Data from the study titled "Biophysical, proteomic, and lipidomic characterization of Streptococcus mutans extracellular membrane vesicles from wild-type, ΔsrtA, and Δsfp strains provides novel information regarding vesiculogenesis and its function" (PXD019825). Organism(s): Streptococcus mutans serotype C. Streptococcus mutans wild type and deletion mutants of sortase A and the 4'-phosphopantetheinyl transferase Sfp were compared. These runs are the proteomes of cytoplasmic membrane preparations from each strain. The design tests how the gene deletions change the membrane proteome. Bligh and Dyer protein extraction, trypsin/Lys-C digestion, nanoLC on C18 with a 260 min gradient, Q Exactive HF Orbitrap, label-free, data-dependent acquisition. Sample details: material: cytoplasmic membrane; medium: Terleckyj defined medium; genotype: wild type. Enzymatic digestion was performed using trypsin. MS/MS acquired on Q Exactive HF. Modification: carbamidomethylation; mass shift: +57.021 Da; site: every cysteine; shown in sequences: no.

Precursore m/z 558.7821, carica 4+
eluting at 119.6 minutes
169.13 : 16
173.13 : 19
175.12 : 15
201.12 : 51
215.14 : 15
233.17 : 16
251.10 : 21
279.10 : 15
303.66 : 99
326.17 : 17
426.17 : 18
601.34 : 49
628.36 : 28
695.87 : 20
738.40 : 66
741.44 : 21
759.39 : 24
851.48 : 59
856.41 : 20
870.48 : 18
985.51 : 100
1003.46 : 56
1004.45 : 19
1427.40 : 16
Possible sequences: {"SDMPVEAIDYFLLHQANIR": 0.60}
Precursor neutral mass: 2231.099 Da
Labelled peaks: y_1 (175.12), y_5 (601.34), y_6 (738.40), y_7 (851.48), int PVE (326.17), int DYF (426.17)